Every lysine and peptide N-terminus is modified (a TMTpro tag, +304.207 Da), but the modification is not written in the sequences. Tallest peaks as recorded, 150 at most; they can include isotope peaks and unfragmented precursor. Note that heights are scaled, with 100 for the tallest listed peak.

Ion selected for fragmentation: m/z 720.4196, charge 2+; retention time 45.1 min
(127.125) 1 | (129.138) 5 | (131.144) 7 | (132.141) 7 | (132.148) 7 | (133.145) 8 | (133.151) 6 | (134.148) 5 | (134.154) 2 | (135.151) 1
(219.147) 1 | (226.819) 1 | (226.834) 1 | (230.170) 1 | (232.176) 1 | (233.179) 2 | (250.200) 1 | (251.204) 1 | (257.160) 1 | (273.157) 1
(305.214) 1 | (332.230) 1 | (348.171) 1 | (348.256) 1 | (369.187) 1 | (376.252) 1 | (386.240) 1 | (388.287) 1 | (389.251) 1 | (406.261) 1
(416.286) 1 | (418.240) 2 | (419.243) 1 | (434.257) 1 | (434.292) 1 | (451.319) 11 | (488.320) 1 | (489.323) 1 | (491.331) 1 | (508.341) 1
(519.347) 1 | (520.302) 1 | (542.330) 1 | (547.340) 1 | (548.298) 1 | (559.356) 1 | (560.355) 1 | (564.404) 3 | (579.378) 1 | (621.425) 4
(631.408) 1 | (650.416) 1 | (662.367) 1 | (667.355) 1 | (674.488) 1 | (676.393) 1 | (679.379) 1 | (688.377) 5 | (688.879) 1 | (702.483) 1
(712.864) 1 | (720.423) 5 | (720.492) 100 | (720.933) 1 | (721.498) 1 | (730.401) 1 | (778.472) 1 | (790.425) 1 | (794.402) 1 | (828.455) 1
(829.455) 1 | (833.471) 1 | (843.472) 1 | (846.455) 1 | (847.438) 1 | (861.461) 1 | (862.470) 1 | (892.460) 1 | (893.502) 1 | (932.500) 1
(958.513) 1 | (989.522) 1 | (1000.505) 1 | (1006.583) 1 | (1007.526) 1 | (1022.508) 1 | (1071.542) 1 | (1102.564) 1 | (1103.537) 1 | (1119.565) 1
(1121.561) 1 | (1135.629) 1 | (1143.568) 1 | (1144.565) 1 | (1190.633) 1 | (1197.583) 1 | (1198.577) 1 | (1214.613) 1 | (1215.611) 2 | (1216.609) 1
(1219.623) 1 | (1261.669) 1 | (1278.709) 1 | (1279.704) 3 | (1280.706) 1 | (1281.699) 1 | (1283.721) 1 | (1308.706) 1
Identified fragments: 451.319 y1, 508.341 y2, 579.378 y3, 650.416 y4, 778.472 y5, 893.502 y6, 1006.583 y7, 434.257 b1, 547.340 b2, 662.367 b3, 790.425 b4, 861.461 b5, 932.500 b6, 989.522 b7, 434.292 y1-NH3, 406.261 a1, 519.347 a2, 833.471 a5, 720.423 precursor++, 305.214 whole tag, 127.125 reporter ion, 129.138 reporter ion, 131.144 reporter ion, 132.141 reporter ion, 132.148 reporter ion, 133.145 reporter ion, 133.151 reporter ion, 134.148 reporter ion, 134.154 reporter ion, 135.151 reporter ion, 862.470 b5 M+1
Best candidate: EIDQAAGK, probability 0.99
Modified residues: only the fixed ones; Bonds covered: 7 of 7; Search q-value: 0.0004
Another precursor seems to contribute: AGDM[Oxidation]VIDGSVR (2+, m/z 720.38): 418.240 y4, 548.298 b3, 794.402 b5, 892.460 y8, 1022.508 b7

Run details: The digesting enzyme was trypsin. Instrument = Orbitrap Fusion Lumos.